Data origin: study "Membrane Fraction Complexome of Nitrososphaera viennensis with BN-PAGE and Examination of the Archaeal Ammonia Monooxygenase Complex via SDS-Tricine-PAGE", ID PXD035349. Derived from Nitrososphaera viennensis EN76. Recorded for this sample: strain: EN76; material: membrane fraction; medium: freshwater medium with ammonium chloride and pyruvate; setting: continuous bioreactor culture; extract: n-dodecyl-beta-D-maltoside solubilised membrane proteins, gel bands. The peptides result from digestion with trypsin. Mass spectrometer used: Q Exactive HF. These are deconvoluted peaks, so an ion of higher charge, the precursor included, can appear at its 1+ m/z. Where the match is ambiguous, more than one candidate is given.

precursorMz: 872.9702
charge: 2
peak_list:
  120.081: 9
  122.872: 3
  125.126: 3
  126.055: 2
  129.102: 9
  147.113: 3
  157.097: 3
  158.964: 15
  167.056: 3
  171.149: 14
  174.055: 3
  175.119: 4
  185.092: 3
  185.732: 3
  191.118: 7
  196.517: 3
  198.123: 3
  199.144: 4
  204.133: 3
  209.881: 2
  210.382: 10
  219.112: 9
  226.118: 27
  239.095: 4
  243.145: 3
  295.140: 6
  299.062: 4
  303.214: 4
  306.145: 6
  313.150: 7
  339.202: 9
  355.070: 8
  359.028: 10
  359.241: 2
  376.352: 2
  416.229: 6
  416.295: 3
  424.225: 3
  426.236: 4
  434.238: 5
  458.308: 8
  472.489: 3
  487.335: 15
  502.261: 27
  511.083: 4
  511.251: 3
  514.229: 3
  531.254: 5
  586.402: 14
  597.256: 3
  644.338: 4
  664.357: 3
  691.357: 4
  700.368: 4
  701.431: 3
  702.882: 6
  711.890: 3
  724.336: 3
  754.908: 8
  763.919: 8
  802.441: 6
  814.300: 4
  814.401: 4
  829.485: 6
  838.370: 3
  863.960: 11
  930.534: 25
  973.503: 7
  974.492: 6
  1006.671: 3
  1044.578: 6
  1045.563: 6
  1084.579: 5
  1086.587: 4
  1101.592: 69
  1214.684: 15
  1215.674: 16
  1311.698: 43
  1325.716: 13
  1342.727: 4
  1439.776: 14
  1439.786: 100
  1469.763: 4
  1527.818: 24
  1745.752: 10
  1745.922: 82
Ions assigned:
  147.113 y1
  303.214 y2
  416.295 y3
  487.335 y4
  586.402 y5
  701.431 y6
  829.485 y7
  930.534 y8
  1044.578 y9
  1101.592 y10
  1214.684 y11
  1342.727 y12
  1439.786 y13
  763.919 y14++
  219.112 b2
  306.145 b3
  531.254 b5
  644.338 b6
  129.102 y1-H2O
  1084.579 y10-NH3
  1325.716 y12-NH3
  711.890 y13-NH3++
  754.908 y14-H2O++
  514.229 b5-NH3
  191.118 a2
  863.960 prec-H2O++
  157.097 SP-CO internal
  185.092 SP internal
  198.123 PQ-CO internal
  226.118 PQ internal
  295.140 SPQ-H2O internal
  313.150 SPQ internal
  339.202 PQL internal
  426.236 SPQL internal
  120.081 imm(F)
Candidates:
* FASPQLGNTQDVALRK, probability 99%
Theoretical neutral mass: 1743.9268 Da
Precursor error: -0.5 ppm
Matched intensity: 50%
From protein: ABC uptake transporter, substrate-binding protein (NVIE_024150, A0A060HND3)
Protein positions: 160-175
Protein's organism: Nitrososphaera viennensis